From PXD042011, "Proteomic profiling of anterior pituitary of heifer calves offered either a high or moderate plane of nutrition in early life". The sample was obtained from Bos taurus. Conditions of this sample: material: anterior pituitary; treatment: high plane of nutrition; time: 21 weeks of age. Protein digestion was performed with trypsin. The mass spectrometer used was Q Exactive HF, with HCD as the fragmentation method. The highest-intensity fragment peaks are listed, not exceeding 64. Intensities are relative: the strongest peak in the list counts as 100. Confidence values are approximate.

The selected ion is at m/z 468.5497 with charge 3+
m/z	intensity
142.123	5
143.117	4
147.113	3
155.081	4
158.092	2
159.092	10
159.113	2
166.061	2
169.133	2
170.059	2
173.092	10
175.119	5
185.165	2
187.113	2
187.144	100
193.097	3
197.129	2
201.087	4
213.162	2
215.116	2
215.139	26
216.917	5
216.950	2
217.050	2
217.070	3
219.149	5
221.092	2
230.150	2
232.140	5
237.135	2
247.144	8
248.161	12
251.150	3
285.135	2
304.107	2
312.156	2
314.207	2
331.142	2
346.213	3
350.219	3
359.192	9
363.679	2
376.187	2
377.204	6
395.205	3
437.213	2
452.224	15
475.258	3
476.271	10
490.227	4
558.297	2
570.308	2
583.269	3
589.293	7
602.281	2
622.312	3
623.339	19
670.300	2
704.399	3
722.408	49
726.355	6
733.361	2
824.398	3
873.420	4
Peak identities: 175.119 = y1 +R; 232.140 = y2 +G; 490.227 = y4 +EE; 589.293 = y5 +V; 726.355 = y6 +H; 363.679 = y6^2+; 873.420 = y7 +F; 437.213 = y7^2+; 602.281 = y10^2+ +SGW; 201.087 = b2 +AE; 158.092 = y1-NH3; 215.116 = y2-NH3; 173.092 = a2; 159.092 = imm W
Possible identities:
1. AESGWFHVEEGR: 99%
Modified residues: none | Calculated monoisotopic mass: 1402.6266 Da | Share of listed intensity explained: 16% | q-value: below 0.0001 | Protein match: 17S U2 SnRNP complex component HTATSF1 (HTATSF1, A0A3Q1ML81) | Protein positions: 120-131 | Protein's organism: Bos taurus
Likely interfering peptide: TIVFVETK (2+), giving 147.113 = y1; 215.139 = b2; 248.161 = y2; 314.207 = b3; 377.204 = y3; 476.271 = y4; 623.339 = y5; 722.408 = y6